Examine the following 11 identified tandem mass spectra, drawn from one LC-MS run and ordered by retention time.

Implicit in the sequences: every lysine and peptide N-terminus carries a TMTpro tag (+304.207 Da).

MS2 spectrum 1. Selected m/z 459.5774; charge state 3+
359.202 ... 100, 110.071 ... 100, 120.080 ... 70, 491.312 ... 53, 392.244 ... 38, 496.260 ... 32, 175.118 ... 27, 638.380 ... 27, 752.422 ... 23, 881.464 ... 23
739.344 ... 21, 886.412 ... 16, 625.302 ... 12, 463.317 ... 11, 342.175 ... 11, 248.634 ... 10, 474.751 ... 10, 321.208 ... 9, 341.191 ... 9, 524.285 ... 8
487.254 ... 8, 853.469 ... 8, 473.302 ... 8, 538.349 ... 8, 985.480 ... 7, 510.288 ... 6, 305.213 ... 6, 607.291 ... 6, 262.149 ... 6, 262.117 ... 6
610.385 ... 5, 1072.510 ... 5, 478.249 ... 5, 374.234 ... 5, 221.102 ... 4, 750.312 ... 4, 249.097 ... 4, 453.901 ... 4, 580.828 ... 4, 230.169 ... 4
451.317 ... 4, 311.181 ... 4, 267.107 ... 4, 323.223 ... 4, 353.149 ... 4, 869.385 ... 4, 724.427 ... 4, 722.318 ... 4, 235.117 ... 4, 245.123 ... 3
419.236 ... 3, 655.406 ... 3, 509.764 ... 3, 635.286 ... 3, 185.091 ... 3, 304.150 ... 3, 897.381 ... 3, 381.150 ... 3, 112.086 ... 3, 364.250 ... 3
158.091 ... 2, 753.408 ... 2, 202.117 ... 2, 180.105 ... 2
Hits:
1. SVFNEHPSR | confident, 99%
Fragment ions:
- y1, 175.118
- y2, 262.149
- y3, 359.202
- y3++, 180.105
- y4, 496.260
- y4++, 248.634
- y5, 625.302
- y6, 739.344
- y7, 886.412
- y8, 985.480
- b1, 392.244
- b2, 491.312
- b3, 638.380
- b4, 752.422
- b5, 881.464
- b6++, 509.764
- y1-NH3, 158.091
- y2-NH3, 245.123
- y3-H2O, 341.191
- y3-NH3, 342.175
- y4-H2O, 478.249
- y5-H2O, 607.291
- y5-H2O++, 304.150
- y6-NH3, 722.318
- y7-NH3, 869.385
- b2-H2O, 473.302
- a1, 364.250
- a2, 463.317
- a3, 610.385
- a4, 724.427
- a5, 853.469
- precursor-NH3+++, 453.901
- int. PS, 185.091
- int. HP, 235.117
- int. EH-H2O, 249.097
- int. FN, 262.117
- int. EH, 267.107
- int. NEH, 381.150
- imm(H), 110.071
- imm(R-NH3), 112.086
- imm(F), 120.080
- intact tag, 305.213

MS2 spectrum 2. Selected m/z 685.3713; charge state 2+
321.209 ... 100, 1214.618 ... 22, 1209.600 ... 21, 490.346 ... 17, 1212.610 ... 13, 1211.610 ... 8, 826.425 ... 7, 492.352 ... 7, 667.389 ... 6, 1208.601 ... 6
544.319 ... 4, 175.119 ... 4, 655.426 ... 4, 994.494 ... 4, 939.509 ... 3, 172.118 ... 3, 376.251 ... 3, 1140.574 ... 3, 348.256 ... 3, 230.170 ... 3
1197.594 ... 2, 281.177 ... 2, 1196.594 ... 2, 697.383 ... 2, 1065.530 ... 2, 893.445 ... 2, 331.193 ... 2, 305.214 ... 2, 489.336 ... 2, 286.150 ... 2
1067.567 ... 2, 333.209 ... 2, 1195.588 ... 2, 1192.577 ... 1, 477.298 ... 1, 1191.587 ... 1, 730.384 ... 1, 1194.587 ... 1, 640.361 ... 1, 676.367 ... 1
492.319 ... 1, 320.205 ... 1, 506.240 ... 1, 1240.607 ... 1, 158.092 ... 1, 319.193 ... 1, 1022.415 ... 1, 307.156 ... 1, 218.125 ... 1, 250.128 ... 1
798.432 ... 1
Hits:
1. ATYGELQQR | fairly confident, 90%
Fragment ions:
- y1, 175.119
- y4, 544.319
- y6, 730.384
- y7, 893.445
- y8, 994.494
- b1, 376.251
- b2, 477.298
- b3, 640.361
- b4, 697.383
- b5, 826.425
- b6, 939.509
- b7, 1067.567
- y1-NH3, 158.092
- y2-NH3, 286.150
- a1, 348.256
- a5, 798.432
- precursor-H2O++, 676.367
- intact tag, 305.214

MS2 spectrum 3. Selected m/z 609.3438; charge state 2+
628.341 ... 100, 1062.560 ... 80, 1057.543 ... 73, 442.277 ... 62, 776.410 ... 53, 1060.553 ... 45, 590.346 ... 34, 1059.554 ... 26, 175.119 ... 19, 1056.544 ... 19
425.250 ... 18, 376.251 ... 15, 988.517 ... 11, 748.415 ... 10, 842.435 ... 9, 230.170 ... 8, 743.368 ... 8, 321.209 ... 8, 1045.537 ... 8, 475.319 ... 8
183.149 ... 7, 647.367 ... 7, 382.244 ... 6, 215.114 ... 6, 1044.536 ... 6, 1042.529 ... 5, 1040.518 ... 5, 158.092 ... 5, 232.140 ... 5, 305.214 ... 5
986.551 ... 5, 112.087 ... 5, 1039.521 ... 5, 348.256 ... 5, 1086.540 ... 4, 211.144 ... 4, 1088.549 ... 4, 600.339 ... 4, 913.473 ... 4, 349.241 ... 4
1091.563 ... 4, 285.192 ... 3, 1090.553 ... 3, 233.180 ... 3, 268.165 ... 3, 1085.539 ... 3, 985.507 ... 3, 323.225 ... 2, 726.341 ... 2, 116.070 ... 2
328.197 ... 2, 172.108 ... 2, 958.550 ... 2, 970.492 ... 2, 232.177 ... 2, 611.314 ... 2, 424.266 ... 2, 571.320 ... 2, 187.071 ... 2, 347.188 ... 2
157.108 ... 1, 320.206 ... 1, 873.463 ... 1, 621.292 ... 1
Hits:
1. AVDGEPLGR | confident, 99%
Fragment ions:
- y1, 175.119
- y2, 232.140
- y4, 442.277
- y5, 571.320
- y6, 628.341
- y7, 743.368
- y8, 842.435
- b1, 376.251
- b2, 475.319
- b3, 590.346
- b4, 647.367
- b5, 776.410
- b6, 873.463
- b7, 986.551
- y1-H2O, 157.108
- y1-NH3, 158.092
- y2-NH3, 215.114
- y3-NH3, 328.197
- y4-H2O, 424.266
- y4-NH3, 425.250
- y6-NH3, 611.314
- y7-NH3, 726.341
- a1, 348.256
- a5, 748.415
- a7, 958.550
- precursor-H2O++, 600.339
- int. PL-CO, 183.149
- int. GE, 187.071
- int. PL, 211.144
- int. PLG, 268.165
- imm(R-NH3), 112.087
- intact tag, 305.214

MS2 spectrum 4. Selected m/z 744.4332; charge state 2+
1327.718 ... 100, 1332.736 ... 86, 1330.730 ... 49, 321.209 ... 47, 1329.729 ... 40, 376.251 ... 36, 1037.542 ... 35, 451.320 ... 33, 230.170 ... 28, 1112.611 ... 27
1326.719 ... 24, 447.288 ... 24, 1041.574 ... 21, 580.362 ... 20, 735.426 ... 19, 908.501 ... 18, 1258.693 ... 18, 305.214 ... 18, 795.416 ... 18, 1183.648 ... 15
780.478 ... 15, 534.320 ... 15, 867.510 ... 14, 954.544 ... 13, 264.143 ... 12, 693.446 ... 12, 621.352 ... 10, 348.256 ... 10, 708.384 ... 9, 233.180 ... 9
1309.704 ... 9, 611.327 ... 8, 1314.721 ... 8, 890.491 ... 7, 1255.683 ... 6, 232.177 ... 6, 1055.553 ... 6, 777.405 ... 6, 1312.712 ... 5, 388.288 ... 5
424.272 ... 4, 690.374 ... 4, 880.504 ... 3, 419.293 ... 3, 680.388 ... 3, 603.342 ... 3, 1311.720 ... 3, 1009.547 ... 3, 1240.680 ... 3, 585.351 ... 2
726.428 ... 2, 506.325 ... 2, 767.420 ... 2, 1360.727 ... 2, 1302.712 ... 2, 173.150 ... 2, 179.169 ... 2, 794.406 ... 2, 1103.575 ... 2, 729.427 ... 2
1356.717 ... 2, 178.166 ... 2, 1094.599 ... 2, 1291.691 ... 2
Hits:
1. AASSSSLEK | confident, 99%
Fragment ions:
- y1, 451.320
- y2, 580.362
- y3, 693.446
- y4, 780.478
- y5, 867.510
- y6, 954.544
- y7, 1041.574
- y8, 1112.611
- b1, 376.251
- b2, 447.288
- b3, 534.320
- b4, 621.352
- b5, 708.384
- b6, 795.416
- b7, 908.501
- b8, 1037.542
- y8-H2O, 1094.599
- b4-H2O, 603.342
- b5-H2O, 690.374
- b6-H2O, 777.405
- b7-H2O, 890.491
- a1, 348.256
- a2, 419.293
- a3, 506.325
- a5, 680.388
- a6, 767.420
- a7, 880.504
- a8, 1009.547
- precursor-H2O++, 735.426
- intact tag, 305.214

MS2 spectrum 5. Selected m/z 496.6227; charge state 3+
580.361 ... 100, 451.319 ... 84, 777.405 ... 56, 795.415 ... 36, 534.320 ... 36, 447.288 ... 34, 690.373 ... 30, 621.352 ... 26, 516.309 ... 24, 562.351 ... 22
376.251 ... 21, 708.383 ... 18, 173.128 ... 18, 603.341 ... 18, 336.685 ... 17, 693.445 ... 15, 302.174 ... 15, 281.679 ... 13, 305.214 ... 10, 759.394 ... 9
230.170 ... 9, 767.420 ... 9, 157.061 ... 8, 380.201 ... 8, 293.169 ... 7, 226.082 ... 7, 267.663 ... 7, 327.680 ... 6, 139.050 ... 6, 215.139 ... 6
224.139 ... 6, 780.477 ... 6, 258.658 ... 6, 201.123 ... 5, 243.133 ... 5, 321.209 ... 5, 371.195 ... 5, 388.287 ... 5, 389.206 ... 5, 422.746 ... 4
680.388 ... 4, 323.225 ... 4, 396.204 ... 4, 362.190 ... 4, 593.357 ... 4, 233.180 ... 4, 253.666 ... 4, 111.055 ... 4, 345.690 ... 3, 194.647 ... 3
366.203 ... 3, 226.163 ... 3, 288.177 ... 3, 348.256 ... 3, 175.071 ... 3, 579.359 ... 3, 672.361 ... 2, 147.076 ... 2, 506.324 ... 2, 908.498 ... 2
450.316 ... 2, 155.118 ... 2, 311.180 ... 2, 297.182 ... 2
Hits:
1. AASSSSLEK | confident, 99%
Fragment ions:
- y1, 451.319
- y1++, 226.163
- y2, 580.361
- y3, 693.445
- y4, 780.477
- b1, 376.251
- b2, 447.288
- b3, 534.320
- b4, 621.352
- b5, 708.383
- b6, 795.415
- b7, 908.498
- y2-H2O, 562.351
- y2-H2O++, 281.679
- b3-H2O, 516.309
- b4-H2O, 603.341
- b5-H2O, 690.373
- b6-H2O, 777.405
- a1, 348.256
- a3, 506.324
- a4, 593.357
- a5, 680.388
- a6, 767.420
- int. SS-CO, 147.076
- int. SS-H2O, 157.061
- int. SL-CO, 173.128
- int. SS, 175.071
- int. SL, 201.123
- int. LE-CO, 215.139
- int. LE, 243.133
- intact tag, 305.214

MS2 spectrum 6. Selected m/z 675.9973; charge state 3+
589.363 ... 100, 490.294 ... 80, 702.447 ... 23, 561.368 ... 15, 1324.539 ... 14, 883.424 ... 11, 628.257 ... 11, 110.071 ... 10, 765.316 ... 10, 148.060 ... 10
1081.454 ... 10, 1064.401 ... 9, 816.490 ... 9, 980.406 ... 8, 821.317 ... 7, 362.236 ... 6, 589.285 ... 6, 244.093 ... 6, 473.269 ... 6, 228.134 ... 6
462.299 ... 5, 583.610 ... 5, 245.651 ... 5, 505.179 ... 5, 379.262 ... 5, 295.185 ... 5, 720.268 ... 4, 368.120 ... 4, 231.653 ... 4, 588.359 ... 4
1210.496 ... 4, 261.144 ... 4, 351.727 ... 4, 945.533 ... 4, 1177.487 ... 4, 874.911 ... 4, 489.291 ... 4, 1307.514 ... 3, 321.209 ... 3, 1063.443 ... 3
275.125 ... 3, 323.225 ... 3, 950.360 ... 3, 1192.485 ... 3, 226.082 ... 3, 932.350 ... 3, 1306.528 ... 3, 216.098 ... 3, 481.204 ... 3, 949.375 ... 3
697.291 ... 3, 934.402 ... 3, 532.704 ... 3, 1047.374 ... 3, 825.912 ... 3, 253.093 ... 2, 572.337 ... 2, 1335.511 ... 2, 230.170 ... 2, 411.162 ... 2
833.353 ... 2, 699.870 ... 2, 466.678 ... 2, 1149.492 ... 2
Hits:
1. GQVINETSQHHDDLE | confident, 99%
Fragment ions:
- y1, 148.060
- y2, 261.144
- y5, 628.257
- y6, 765.316
- y8, 980.406
- y9, 1081.454
- y10, 1210.496
- y11, 1324.539
- b1, 362.236
- b2, 490.294
- b3, 589.363
- b4, 702.447
- b5, 816.490
- b6, 945.533
- b10++, 699.870
- b12++, 825.912
- b13++, 883.424
- y9-H2O, 1063.443
- y10-H2O, 1192.485
- y11-H2O, 1306.528
- y11-NH3, 1307.514
- b2-NH3, 473.269
- b3-NH3, 572.337
- b13-NH3++, 874.911
- a2, 462.299
- a3, 561.368
- int. SQ, 216.098
- int. NE-H2O, 226.082
- int. QV, 228.134
- int. NE, 244.093
- int. HD, 253.093
- int. HH, 275.125
- int. HDD, 368.120
- int. HDDL, 481.204
- int. HHDD, 505.179
- imm(H), 110.071

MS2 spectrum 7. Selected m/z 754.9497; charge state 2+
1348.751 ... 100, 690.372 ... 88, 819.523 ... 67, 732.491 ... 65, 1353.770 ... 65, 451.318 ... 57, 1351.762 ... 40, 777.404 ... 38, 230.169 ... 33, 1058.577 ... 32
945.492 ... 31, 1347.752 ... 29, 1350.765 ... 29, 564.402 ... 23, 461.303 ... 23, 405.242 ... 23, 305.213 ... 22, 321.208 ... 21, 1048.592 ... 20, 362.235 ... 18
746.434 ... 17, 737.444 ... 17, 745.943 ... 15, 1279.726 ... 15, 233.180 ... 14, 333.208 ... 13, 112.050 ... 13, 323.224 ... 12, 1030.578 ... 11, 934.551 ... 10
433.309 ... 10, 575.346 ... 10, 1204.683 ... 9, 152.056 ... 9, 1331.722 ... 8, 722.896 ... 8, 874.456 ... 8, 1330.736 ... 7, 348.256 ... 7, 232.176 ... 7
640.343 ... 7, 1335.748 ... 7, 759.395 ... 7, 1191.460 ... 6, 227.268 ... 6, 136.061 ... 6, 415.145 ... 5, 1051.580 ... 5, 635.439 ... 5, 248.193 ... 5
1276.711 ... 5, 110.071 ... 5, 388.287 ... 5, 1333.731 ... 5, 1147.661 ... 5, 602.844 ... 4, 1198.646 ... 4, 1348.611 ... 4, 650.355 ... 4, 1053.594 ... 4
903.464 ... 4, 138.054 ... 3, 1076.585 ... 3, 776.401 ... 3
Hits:
1. GVNDSPALK | confident, 99%
Fragment ions:
- y1, 451.318
- y2, 564.402
- y3, 635.439
- y4, 732.491
- y5, 819.523
- y6, 934.551
- y7, 1048.592
- y8, 1147.661
- b1, 362.235
- b2, 461.303
- b3, 575.346
- b4, 690.372
- b5, 777.404
- b6, 874.456
- b7, 945.492
- b8, 1058.577
- y7-H2O, 1030.578
- b5-H2O, 759.395
- a2, 433.309
- precursor-H2O++, 745.943
- precursor-NH3++, 746.434
- intact tag, 305.213

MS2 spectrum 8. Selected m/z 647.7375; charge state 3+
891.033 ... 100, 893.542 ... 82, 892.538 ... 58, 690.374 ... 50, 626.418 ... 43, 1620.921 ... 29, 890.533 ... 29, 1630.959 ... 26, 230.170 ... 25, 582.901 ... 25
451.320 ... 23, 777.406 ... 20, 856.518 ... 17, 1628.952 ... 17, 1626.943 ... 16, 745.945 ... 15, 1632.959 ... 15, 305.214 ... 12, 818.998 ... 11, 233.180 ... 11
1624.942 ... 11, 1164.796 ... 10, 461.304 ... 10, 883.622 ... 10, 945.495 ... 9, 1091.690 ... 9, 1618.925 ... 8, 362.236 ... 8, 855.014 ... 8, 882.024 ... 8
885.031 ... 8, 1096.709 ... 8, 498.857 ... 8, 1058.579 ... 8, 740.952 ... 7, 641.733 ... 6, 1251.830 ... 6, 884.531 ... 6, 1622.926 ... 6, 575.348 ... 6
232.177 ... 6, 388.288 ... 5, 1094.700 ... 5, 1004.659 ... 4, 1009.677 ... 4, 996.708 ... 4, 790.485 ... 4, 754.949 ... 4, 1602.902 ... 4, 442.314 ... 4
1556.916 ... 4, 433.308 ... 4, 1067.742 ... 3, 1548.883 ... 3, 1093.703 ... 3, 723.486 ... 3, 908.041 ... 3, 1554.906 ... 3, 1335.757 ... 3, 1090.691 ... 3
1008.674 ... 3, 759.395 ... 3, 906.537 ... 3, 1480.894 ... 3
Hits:
1. GVNDSPALKK | confident, 99%
Fragment ions:
- y1, 451.320
- y2, 883.622
- y2++, 442.314
- y3, 996.708
- y3++, 498.857
- y4, 1067.742
- y5, 1164.796
- y5++, 582.901
- y6, 1251.830
- y6++, 626.418
- y8, 1480.894
- y8++, 740.952
- y9++, 790.485
- b1, 362.236
- b2, 461.304
- b3, 575.348
- b4, 690.374
- b5, 777.406
- b7, 945.495
- b8, 1058.579
- b9++, 745.945
- b5-H2O, 759.395
- a2, 433.308
- precursor-H2O+++, 641.733
- intact tag, 305.214

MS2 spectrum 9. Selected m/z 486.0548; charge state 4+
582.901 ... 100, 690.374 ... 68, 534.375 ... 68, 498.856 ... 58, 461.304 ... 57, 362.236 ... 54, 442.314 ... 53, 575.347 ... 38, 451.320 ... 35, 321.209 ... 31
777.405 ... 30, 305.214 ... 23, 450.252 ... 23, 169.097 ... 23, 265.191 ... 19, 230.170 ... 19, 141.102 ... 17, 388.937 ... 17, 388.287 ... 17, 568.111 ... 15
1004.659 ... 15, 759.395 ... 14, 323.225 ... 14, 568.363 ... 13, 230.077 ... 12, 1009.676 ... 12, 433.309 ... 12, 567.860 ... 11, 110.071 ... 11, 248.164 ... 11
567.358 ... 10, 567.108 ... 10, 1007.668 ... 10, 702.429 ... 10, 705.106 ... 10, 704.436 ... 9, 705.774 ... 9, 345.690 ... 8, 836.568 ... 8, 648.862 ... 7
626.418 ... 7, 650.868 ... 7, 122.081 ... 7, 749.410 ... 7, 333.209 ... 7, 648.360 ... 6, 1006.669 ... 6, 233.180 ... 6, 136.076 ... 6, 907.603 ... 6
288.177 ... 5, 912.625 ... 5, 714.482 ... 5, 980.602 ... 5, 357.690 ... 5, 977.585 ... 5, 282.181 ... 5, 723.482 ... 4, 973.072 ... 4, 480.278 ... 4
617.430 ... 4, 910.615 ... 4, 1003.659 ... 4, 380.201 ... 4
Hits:
1. GVNDSPALKK | confident, 99%
Fragment ions:
- y1, 451.320
- y2++, 442.314
- y3++, 498.856
- y4++, 534.375
- y5++, 582.901
- y5+++, 388.937
- y6++, 626.418
- b1, 362.236
- b2, 461.304
- b3, 575.347
- b4, 690.374
- b5, 777.405
- b5-H2O, 759.395
- a2, 433.309
- a5, 749.410
- int. PA-CO, 141.102
- int. PA, 169.097
- int. ND, 230.077
- int. PAL, 282.181
- int. ALK, 617.430
- int. PALK, 714.482
- intact tag, 305.214

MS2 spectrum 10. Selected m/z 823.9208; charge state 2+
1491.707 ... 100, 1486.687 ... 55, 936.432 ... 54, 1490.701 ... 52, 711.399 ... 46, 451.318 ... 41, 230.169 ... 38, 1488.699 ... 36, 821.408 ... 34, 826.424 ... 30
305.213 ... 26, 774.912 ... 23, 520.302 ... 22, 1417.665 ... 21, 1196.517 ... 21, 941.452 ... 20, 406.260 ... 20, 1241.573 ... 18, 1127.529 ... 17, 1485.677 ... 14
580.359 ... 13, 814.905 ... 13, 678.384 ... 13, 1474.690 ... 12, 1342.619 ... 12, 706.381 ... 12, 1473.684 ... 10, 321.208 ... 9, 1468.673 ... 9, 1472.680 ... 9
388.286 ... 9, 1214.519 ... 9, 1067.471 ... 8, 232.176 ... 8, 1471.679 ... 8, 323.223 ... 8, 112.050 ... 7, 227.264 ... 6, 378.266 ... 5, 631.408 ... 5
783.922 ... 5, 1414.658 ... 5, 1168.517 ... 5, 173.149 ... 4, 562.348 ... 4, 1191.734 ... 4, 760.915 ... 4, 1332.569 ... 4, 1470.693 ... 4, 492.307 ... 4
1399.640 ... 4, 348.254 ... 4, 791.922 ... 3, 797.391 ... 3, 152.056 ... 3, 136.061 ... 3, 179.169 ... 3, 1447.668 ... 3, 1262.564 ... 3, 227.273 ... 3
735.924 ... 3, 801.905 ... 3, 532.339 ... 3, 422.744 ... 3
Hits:
1. TNWDDMEK | confident, 99%
Fragment ions:
- y1, 451.318
- y2, 580.359
- y3, 711.399
- y4, 826.424
- y5, 941.452
- y6, 1127.529
- y7, 1241.573
- b1, 406.260
- b2, 520.302
- b3, 706.381
- b4, 821.408
- b5, 936.432
- b6, 1067.471
- b7, 1196.517
- y2-H2O, 562.348
- a1, 378.266
- a2, 492.307
- a3, 678.384
- a7, 1168.517
- precursor-H2O++, 814.905
- intact tag, 305.213

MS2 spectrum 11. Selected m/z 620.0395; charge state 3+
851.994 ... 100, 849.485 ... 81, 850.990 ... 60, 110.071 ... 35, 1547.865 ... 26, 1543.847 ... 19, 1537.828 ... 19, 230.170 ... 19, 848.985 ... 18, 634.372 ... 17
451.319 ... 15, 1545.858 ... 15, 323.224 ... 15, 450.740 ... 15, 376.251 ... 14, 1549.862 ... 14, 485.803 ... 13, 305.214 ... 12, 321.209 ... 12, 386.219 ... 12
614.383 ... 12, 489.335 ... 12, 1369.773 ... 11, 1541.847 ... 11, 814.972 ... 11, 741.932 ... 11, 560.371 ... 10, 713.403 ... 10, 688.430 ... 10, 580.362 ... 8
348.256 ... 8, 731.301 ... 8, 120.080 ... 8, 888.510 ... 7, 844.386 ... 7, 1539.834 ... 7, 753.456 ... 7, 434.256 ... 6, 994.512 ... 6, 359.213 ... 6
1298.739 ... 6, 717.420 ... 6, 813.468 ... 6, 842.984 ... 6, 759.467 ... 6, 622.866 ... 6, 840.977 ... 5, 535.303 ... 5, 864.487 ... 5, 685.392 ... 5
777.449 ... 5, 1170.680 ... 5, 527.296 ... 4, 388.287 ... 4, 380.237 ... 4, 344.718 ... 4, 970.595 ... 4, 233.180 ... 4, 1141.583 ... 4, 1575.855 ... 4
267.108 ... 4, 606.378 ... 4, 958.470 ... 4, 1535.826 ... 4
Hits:
1. AIAQAESLRYK | confident, 99%
Fragment ions:
- y1, 451.319
- y2, 614.383
- y5, 970.595
- y5++, 485.803
- y7, 1170.680
- y8, 1298.739
- y9, 1369.773
- y9++, 685.392
- y10++, 741.932
- b1, 376.251
- b2, 489.335
- b3, 560.371
- b4, 688.430
- b5, 759.467
- b6, 888.510
- b9++, 622.866
- y3-NH3, 753.456
- a1, 348.256
- intact tag, 305.214

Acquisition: In terms of species, the sample is from Homo sapiens. Conditions of this sample: strain: SK-MEL-28; material: melanoma cells. Proteolytic enzyme: trypsin. The mass spectrometer used was Orbitrap Exploris 480, with HCD as the fragmentation method.